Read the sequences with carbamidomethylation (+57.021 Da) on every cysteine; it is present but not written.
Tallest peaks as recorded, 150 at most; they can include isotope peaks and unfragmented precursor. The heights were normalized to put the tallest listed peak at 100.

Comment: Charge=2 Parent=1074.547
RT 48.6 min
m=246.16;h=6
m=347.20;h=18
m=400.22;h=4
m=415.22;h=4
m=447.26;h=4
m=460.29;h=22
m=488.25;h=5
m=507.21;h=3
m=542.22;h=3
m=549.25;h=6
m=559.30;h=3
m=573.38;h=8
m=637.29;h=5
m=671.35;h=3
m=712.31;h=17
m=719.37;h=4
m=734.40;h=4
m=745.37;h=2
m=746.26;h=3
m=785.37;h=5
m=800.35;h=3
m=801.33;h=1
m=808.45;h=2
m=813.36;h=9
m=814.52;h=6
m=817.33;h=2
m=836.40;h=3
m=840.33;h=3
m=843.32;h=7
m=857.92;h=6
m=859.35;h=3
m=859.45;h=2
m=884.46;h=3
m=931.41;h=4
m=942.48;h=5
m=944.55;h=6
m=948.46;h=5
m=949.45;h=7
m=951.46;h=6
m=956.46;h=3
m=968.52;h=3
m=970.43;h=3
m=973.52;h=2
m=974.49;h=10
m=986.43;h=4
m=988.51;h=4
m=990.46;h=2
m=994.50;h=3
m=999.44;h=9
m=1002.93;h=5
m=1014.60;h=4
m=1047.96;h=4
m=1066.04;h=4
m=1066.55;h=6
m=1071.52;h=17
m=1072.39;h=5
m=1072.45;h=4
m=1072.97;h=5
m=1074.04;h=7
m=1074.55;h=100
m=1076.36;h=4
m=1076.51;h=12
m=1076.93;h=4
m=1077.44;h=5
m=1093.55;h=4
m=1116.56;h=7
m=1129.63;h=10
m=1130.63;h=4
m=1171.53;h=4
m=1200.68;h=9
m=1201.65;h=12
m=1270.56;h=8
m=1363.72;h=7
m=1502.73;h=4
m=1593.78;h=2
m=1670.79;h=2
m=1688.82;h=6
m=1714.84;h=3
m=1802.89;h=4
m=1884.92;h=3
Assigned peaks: y_2 +AR 246.16 | y_3 +T 347.20 | y_4 +L 460.29 | y_5 +L 573.38 | y_7 +QL 814.52 | y_9 +AE 1014.60 | y_10 +D 1129.63 | y_11 +A 1200.68 | y_12 +Y 1363.72 | y_17^2 974.49 | b_6 671.35 | b_7 +N 785.37 | b_8 +Y 948.46 | b_15 1688.82 | b_8-NH3 931.41 | b_15-H2O 1670.79 | b_17-H2O 1884.92 | parent-NH3^2 1066.04 | parent^2 1074.55 | y_10 isotope 1130.63
Best match: SLIENNNYADAEQLLLTAR
How sure: 99%
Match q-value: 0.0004

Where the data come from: The material is from Arabidopsis thaliana. Recorded for this sample: extract: IgG bead affinity purification, in-gel tryptic digest. Protease: trypsin. Mass spectrometer used: maXis.